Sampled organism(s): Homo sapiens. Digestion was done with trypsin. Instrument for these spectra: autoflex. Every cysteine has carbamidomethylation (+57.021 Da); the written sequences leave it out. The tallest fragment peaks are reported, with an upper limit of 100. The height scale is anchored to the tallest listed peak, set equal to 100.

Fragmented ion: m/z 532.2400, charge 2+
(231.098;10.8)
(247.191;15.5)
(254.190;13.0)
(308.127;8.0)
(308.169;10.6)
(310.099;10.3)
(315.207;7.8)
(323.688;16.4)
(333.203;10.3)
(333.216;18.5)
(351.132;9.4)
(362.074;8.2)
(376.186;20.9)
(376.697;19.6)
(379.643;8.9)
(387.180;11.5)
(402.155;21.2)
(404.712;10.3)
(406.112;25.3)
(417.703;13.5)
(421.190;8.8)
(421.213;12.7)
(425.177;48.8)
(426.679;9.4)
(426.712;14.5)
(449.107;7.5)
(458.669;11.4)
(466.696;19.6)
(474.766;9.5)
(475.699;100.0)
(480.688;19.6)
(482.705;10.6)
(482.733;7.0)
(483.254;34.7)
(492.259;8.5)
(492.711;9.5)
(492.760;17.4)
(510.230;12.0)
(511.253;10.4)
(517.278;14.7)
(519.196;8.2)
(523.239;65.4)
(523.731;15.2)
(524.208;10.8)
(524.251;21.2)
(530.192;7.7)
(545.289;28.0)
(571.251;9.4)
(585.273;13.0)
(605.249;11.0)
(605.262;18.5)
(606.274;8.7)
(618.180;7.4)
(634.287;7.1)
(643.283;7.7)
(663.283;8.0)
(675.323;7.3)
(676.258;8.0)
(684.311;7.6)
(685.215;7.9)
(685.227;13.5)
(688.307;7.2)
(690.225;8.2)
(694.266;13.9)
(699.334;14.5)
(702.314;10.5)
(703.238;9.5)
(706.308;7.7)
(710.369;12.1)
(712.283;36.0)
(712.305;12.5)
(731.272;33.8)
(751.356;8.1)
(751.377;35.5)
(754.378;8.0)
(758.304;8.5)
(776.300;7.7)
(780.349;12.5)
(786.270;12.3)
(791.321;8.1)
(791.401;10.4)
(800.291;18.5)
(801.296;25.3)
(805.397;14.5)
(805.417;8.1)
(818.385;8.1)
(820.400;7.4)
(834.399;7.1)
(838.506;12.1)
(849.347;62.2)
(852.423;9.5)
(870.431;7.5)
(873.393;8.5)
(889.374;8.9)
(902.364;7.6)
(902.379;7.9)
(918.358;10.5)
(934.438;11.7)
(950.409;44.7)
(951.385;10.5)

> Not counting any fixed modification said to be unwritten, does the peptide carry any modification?
Yes, phosphorylation on S4.

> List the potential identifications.
- ITHS(ph)PDSVK - 98%

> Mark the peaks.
{"475.699": "y8 2+", "523.239": "parent-H2O 2+", "849.347": "y7", "425.177": "y7 2+", "712.283": "y6", "751.377": "y7-H3PO4", "483.254": "parent-H3PO4 2+", "731.272": "b6", "545.289": "y5", "406.112": "THS(ph) internal", "376.186": "y7-H3PO4 2+", "466.696": "y8-H2O 2+", "333.216": "y3", "800.291": "b7-H2O", "523.731": "parent-NH3 2+", "426.712": "y8-H3PO4 2+", "421.213": "b4-H3PO4", "852.423": "y8-H3PO4", "519.196": "b4"}